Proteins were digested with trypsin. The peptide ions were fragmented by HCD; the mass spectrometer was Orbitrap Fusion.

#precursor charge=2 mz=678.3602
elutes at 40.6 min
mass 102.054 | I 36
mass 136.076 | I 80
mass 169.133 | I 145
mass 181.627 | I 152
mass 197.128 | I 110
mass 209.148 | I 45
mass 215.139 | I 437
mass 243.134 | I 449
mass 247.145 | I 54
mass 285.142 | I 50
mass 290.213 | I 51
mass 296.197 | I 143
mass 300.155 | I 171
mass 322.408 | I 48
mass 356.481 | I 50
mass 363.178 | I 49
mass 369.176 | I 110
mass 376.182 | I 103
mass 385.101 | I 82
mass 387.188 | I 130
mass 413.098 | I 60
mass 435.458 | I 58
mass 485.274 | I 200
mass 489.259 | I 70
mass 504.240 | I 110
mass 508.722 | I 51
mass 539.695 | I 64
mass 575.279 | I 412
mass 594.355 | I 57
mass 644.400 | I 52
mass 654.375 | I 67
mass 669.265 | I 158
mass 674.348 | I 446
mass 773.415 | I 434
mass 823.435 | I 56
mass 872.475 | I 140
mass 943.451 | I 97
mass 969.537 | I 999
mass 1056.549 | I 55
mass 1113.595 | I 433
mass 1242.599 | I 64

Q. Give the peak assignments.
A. y3 +NDK 376.182, y4 +Q 504.240, y5 +A 575.279, y6 +V 674.348, y7 +V 773.415, y8 +V 872.475, y9 +P 969.537, y9^2 485.274, y11 +GS 1113.595, b2 +LE 243.134, b3 +G 300.155, b4 +S 387.188, b4-H2O 369.176, a2 215.139, internal PV-CO 169.133, internal PV 197.128, internal PVV 296.197, imm. E 102.054

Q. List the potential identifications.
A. LEGSPVVVAQNDK
How sure: almost certain

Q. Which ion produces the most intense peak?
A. The peak at m/z 969.537 is y9: the last 9 residues (PVVVAQNDK), charge 1+.

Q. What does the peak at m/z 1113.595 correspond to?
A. m/z 1113.595 is identified as y11, representing the last 11 residues (GSPVVVAQNDK), charge 1+.

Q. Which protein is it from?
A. Uncharacterized protein T32M21_40 (T32M21_40, Q9LZ81), residues 151 to 163 (shared; other genes: 1).